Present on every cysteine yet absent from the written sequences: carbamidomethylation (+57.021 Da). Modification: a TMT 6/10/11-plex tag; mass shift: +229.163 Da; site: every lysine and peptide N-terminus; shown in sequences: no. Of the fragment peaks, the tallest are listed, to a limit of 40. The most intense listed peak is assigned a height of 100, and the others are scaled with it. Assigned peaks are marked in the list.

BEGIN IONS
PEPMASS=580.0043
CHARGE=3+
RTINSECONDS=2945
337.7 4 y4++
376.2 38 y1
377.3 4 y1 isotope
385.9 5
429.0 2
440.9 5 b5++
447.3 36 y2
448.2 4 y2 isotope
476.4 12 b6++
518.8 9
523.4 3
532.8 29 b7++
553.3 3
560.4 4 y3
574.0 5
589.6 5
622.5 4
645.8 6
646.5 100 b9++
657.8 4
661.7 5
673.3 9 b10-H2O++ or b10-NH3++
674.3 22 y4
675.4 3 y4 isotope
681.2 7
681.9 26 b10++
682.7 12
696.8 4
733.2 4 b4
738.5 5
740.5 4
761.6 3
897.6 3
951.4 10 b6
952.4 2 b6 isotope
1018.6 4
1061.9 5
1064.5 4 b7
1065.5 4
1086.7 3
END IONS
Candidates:
#1 NLFEM[Oxidation]AINLAK: 99%
Molecular formula: C73[13C]8H134N16[15N]2O21S
Calculated mass: 1736.9901 Da
Share of listed intensity explained: 75%
Bonds covered: 7 of 10
Measured neutral mass: 1736.991 Da

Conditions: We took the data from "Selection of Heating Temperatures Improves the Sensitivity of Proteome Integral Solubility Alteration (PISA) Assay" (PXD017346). In terms of species, the sample is from Homo sapiens. Conditions of this sample: material: cell line lysate. Digest: trypsin. Note that the data were acquired on Orbitrap Fusion with CID fragmentation. Low-resolution MS/MS; allow 0.5 m/z on fragment masses.